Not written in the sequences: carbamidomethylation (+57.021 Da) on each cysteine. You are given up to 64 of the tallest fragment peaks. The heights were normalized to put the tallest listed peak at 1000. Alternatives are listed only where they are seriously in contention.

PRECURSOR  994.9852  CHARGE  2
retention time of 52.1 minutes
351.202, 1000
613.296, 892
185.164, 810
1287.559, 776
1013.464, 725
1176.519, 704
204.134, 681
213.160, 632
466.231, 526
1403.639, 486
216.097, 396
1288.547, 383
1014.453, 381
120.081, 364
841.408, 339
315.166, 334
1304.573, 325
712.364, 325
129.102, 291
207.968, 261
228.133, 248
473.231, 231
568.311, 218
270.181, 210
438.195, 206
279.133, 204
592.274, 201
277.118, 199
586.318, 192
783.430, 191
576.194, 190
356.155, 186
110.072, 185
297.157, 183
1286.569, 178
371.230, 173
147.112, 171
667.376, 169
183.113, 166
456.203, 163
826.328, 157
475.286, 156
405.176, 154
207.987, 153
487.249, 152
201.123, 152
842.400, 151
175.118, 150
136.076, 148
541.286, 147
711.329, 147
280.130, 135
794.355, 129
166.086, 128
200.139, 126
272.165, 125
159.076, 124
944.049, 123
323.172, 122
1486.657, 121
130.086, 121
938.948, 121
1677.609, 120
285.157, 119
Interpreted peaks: 147.112 = y1 +K; 204.134 = y2 +G; 351.202 = y3 +F; 466.231 = y4 +D; 613.296 = y5 +F; 712.364 = y6 +V; 841.408 = y7 +E; 1013.464 = y9 +GD; 1176.519 = y10 +Y; 1304.573 = y11 +Q; 1403.639 = y12 +V; 213.160 = b2 +VL; 270.181 = b3 +G; 371.230 = b4 +T; 586.318 = b6 +SQ; 129.102 = y1-H2O; 130.086 = y1-NH3; 1286.569 = y11-H2O; 1287.559 = y11-NH3; 568.311 = b6-H2O; 667.376 = b7-H2O; 185.164 = a2; 159.076 = internal GT; 200.139 = internal QV-CO; 216.097 = internal SQ; 228.133 = internal QV; 297.157 = internal SQV-H2O; 315.166 = internal SQV; 120.081 = imm. F; 136.076 = imm. Y
Rank 1: VLGTSQVQYGDEVFDFGK
Probability: 0.99
Elemental formula: C90H133N21O30
Precursor mass error: +1.6 ppm
Backbone bonds with an ion: 14 of 17
Observed mass: 1987.956 Da
Residues whose order the peaks leave open: V1-L2, S5-Q6, G10-D11

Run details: The digesting enzyme was trypsin. Run on Q Exactive, fragmented with HCD.